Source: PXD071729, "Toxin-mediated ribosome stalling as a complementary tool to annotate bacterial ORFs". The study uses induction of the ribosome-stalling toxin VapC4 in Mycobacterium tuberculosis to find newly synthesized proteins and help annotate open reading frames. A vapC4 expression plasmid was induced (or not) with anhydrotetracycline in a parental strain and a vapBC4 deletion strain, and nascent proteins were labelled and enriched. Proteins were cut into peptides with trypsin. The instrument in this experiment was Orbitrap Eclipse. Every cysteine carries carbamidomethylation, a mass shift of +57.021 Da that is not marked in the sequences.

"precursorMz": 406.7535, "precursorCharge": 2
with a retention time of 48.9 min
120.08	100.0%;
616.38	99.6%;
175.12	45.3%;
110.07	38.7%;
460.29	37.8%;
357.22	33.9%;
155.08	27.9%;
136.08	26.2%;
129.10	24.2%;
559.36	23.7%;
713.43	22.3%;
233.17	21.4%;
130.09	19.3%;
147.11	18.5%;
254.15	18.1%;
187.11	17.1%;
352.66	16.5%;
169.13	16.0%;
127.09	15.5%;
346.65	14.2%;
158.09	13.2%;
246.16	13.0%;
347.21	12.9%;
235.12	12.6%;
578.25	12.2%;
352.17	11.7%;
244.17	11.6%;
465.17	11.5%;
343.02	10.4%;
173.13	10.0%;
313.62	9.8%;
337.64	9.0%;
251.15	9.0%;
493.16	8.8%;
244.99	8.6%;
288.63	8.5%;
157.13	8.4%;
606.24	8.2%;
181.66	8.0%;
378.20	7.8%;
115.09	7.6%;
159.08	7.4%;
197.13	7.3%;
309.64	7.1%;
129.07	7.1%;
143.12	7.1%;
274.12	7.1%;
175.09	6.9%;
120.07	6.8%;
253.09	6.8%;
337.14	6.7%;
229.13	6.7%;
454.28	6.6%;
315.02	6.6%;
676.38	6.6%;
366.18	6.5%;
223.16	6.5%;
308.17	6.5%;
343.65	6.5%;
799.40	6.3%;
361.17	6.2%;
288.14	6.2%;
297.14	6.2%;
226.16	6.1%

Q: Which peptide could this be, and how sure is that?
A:
#1 VPGVLTAR, probability 99%

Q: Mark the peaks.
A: 175.12 is y1, 246.16 is y2, 347.21 is y3, 460.29 is y4, 559.36 is y5, 616.38 is y6, 713.43 is y7, 357.22 is y7 2+, 197.13 is b2, 254.15 is b3, 158.09 is y1-NH3, 229.13 is y2-NH3, 169.13 is a2, 226.16 is a3

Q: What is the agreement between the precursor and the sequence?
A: m/z (calc) = 406.7531; error = +1.1 ppm.

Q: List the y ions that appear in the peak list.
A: y1, y2, y3, y4, y5, y6 and y7.

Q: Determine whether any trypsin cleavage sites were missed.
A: Missed sites: 0.